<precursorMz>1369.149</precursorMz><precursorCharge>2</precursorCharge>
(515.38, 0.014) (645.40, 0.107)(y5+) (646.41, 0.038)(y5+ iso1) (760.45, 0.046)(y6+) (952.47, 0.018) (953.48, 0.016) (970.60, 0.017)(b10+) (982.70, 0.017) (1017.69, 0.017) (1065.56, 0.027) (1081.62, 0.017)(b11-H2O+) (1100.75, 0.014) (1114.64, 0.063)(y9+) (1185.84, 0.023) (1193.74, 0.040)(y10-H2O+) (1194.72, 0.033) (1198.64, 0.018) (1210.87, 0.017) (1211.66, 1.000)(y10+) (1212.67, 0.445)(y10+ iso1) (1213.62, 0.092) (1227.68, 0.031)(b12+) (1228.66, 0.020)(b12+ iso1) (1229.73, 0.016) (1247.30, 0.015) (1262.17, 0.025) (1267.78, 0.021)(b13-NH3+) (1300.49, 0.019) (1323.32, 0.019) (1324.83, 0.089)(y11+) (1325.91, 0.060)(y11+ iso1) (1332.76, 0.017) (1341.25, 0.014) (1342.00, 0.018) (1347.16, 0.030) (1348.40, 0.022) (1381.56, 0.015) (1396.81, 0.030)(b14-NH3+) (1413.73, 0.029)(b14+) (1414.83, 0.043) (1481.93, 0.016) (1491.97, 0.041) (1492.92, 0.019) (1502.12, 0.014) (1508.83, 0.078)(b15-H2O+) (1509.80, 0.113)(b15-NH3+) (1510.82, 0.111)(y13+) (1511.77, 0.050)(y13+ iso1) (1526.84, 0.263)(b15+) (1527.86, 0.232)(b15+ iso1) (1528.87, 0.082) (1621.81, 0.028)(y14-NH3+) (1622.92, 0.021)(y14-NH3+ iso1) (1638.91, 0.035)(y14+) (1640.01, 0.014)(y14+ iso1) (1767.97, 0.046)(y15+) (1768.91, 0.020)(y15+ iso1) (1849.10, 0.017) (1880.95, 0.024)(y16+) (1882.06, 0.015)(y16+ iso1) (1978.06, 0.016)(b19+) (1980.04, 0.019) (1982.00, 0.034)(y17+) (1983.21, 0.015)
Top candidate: VGANGEVETLEQGELPPQEDPSWQK
Estimated confidence: 99%
Formula: C118H181N31O44; Monoisotopic mass: 2736.2879 Da; Cleavages seen: 10 of 24; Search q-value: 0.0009; Protein match: Transcriptional repressor CTCF (CTCF, P49711); Position in protein: 169-193; Species: Homo sapiens; Measured neutral mass: 2736.283 Da; Order taken from the database: V1-E8, G13-E14, P17-E19, P21-K25

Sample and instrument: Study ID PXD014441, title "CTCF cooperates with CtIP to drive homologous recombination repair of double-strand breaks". Species: Homo sapiens. Sample conditions: strain: HEK293T; material: cells; genotype: transient expression of SFB-tagged CTCF; treatment: untreated; dose: 0 Gy; extract: SFB tandem affinity pull-down (streptavidin, S-protein), in-gel trypsin digest. The protein sample was treated with trypsin for digestion. The spectra come from Orbitrap Fusion Lumos, and fragmentation was by CID. Fragments were measured at unit resolution, so match them within 0.5 m/z.